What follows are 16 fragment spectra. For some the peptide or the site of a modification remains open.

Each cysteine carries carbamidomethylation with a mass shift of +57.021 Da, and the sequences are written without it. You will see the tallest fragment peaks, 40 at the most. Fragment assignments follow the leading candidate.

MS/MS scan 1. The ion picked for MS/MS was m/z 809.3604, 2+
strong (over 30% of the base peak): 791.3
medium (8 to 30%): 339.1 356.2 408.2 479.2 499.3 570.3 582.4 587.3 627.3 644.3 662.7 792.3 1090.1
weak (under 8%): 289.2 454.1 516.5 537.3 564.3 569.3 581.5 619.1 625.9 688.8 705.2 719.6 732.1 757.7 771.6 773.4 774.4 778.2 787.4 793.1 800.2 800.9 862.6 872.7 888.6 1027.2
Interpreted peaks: -
Proposed peptide: no reliable match

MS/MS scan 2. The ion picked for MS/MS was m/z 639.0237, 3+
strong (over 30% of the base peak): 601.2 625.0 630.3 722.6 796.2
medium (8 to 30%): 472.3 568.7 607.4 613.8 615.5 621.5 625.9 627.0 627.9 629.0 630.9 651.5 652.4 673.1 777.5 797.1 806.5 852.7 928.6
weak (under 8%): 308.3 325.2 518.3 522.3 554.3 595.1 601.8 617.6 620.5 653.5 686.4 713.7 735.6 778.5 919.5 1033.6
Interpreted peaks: b3-NH3 = 308.3, b3 = 325.2, b4 = 472.3, b5-NH3 = 554.3, y15^3+ = 568.7, y16^3+ = 601.2, y11^2+ = 615.5, y12^2+ = 673.1, b6 = 686.4, y13^2+ = 722.6, b14^2+ = 735.6, y6 = 777.5, y6 13C = 778.5, y14^2+ = 796.2, y15^2+ = 852.7
Proposed peptide: NPLFVDGPVAKPPHWLK [90%]

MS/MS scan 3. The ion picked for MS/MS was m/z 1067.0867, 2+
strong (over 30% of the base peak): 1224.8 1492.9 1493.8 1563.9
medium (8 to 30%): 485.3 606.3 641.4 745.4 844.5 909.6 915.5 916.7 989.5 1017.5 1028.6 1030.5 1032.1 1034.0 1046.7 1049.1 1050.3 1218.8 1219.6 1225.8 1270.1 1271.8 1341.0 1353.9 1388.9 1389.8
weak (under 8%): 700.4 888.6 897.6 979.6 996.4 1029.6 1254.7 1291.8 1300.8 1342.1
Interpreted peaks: -
Proposed peptide: no confident match

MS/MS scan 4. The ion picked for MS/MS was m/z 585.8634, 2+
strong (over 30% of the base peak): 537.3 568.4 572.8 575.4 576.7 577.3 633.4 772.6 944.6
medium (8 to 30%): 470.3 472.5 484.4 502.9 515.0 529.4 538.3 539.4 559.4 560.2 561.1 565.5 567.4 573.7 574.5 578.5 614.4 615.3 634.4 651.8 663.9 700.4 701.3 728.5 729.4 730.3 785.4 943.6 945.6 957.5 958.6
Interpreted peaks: b5 = 472.5, y4 or b6 = 529.4, precursor-H2O^2+ = 576.7, y9 = 944.6, y9 13C = 945.6
Proposed peptide: LISGTGLQLLR [25%]

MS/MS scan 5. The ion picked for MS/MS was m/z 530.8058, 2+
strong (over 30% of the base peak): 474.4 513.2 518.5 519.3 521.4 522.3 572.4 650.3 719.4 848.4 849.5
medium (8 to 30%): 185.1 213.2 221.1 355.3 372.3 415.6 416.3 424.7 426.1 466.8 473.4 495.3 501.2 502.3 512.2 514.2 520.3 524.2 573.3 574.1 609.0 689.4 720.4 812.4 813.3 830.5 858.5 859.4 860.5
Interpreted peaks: a2 = 185.1, b2 = 213.2, y3-NH3 = 355.3, y3 = 372.3, y7^2+ = 424.7, y8^2+ = 474.4, y4 = 501.2, precursor-H2O^2+ = 521.4, y5 = 572.4, b6 = 689.4, y6 = 719.4, y6 13C = 720.4, y7-H2O = 830.5, y7 = 848.4, y7 13C = 849.5
Proposed peptide: IVEFAEKPK [95%]

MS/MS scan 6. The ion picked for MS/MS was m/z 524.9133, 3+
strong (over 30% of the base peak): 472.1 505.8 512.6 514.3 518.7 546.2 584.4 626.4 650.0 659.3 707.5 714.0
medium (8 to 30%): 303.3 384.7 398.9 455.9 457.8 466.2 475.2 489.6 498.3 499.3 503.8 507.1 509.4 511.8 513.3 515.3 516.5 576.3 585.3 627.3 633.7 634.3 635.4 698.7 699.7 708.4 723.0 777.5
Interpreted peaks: -
Proposed peptide: unknown

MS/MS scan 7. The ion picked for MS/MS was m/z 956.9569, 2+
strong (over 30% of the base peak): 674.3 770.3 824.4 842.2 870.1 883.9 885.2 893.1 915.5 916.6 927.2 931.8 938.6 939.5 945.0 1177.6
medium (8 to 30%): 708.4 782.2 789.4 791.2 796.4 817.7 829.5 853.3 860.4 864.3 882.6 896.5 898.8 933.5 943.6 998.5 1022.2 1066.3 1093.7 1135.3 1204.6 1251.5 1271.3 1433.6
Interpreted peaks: b8 = 915.5, y8 = 998.5, b12 = 1433.6
Proposed peptide: LILNNFAENFQEFANE [35%]

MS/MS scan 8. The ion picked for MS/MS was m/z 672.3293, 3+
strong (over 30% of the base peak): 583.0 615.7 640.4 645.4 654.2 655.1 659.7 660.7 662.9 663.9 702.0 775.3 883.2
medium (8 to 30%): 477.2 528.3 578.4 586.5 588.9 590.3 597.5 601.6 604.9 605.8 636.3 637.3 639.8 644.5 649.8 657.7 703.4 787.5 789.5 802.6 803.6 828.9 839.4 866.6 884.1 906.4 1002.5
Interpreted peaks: y8^2+ = 528.3, y10^2+ = 645.4, b11^2+ = 654.2, y11^2+ = 702.0, y12^2+ = 775.3, y13^2+ = 839.4, y14^2+ = 883.2
Proposed peptide: SYSQFISFPIHVWM[Oxidation]EK [98%]

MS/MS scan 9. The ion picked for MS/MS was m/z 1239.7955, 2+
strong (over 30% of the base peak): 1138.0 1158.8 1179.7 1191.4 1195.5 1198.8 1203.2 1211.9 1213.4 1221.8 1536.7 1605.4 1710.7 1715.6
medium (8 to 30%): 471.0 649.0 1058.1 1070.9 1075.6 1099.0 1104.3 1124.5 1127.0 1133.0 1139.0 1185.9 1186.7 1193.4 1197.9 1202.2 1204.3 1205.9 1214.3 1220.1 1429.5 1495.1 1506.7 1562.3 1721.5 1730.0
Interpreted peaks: -
Proposed peptide: unassigned

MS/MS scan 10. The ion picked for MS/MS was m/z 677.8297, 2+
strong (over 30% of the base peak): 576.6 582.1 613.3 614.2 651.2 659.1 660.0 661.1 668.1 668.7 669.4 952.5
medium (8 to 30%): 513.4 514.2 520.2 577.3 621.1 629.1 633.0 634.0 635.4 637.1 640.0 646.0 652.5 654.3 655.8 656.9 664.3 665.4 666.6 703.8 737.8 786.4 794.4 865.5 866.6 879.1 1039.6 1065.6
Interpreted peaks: -
Proposed peptide: no reliable match

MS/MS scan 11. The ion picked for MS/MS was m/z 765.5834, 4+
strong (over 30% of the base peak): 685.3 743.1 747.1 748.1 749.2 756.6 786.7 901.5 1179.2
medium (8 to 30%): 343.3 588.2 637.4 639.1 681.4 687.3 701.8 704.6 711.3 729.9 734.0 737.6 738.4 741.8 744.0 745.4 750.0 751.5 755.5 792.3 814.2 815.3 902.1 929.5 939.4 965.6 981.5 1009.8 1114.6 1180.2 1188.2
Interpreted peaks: y7^2+ = 343.3, y6 = 588.2, y7 = 685.3, y13^2+ or b18^3+ = 687.3, b19^3+ = 711.3, y20^3+ = 743.1, b14^2+ = 786.7, b8-H2O = 815.3, y25^3+ = 901.5, y9 = 929.5, y26^3+ = 939.4, y18^2+ = 981.5, b21-H2O^2+ = 1179.2, b21^2+ = 1188.2
Proposed peptide: EDISSADDKHEESKDEDEADEPAGEIAK [90%]

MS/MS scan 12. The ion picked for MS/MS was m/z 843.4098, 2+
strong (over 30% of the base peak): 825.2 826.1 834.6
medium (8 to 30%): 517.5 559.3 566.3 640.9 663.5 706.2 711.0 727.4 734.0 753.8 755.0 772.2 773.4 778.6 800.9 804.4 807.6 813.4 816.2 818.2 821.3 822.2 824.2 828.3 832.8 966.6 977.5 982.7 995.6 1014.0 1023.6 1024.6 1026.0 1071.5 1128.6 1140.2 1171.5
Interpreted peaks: y5 = 559.3, precursor-H2O^2+ = 834.6, y8 = 966.6, y9 = 1023.6
Proposed peptide: VGDDEFGYMLADILK [90%]

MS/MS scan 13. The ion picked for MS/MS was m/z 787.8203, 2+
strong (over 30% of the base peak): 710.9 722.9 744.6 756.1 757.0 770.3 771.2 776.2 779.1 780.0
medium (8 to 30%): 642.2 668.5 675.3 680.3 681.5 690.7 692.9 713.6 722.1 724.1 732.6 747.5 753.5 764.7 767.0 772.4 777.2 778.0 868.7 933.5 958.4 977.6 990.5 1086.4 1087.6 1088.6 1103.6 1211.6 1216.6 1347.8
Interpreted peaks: y5 = 680.3, y5 13C = 681.5, precursor-H2O^2+ = 779.1, y8 = 1086.4
Proposed peptide: MPMEENYWEAM[Oxidation]K [90%]

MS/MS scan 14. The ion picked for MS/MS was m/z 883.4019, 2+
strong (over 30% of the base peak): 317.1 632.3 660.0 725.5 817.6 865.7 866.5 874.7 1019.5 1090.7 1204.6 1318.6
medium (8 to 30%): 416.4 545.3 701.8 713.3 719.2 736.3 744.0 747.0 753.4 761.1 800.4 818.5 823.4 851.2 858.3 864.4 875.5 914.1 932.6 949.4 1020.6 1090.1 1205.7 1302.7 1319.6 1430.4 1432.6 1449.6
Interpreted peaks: b3 = 317.1, y3 = 416.4, y4 = 545.3, y5 = 632.3, y12^2+ = 660.0, a7 = 719.2, y13^2+ = 725.5, y14^2+ = 761.1, y7-NH3 = 800.4, y7 = 817.6, y7 13C = 818.5, precursor-H2O^2+ = 874.7, y8 = 932.6, b9 = 949.4, y9 = 1019.5, y9 13C = 1020.6, y10 = 1090.7, y11 = 1204.6, y11 13C = 1205.7, y12 = 1318.6, y12 13C = 1319.6, y13-NH3 = 1432.6, y13 = 1449.6
Proposed peptide: MNAMNNASDNASELKR [99%]

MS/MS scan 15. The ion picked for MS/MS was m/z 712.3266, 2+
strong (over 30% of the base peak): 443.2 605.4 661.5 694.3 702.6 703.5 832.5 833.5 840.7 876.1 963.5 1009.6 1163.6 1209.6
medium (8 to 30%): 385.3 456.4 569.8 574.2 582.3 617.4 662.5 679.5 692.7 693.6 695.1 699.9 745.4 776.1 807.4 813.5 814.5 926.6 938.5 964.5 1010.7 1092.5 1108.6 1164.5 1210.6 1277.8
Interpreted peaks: b4-H2O = 443.2, b5-H2O = 574.2, y10^2+ = 582.3, y5 = 617.4, precursor-H2O^2+ = 703.5, y6 = 745.4, b7 = 807.4, y7 = 832.5, y7 13C = 833.5, y8 = 963.5, y8 13C = 964.5, y9 = 1092.5, y10 = 1163.6, b10 = 1164.5
Proposed peptide: EMAEMSQEDILK [99%]

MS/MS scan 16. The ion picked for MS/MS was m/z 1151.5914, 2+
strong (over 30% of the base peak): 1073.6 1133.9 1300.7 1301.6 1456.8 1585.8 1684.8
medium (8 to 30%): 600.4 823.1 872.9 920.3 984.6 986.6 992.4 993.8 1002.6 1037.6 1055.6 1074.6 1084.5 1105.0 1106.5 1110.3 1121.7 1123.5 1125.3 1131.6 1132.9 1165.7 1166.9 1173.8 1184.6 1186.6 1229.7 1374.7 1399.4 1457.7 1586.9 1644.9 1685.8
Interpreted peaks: b6-H2O = 600.4, b10-H2O or y9-H2O = 984.6, y9 or b10 = 1002.6, y10-H2O = 1055.6, y10 = 1073.6, y10 13C = 1074.6, y11 = 1186.6, b12 = 1229.7, y12 = 1300.7, y12 13C = 1301.6, y14 = 1456.8, y14 13C = 1457.7, y15 = 1585.8, y15 13C = 1586.9, y16 = 1684.8, y16 13C = 1685.8
Proposed peptide: SQSDTVVEGVNIAEDVTQLIGK [90%]

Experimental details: Sample from Ceratopteris richardii. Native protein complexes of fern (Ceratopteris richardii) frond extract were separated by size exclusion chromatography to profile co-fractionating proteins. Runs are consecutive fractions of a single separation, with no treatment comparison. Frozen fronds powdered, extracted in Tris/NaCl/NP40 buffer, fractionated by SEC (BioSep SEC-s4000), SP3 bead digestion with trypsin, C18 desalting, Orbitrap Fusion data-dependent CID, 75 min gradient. Enzymatic digestion was performed using trypsin. Source instrument: Orbitrap Fusion. Fragment masses are of low resolution, good to about 0.5 m/z.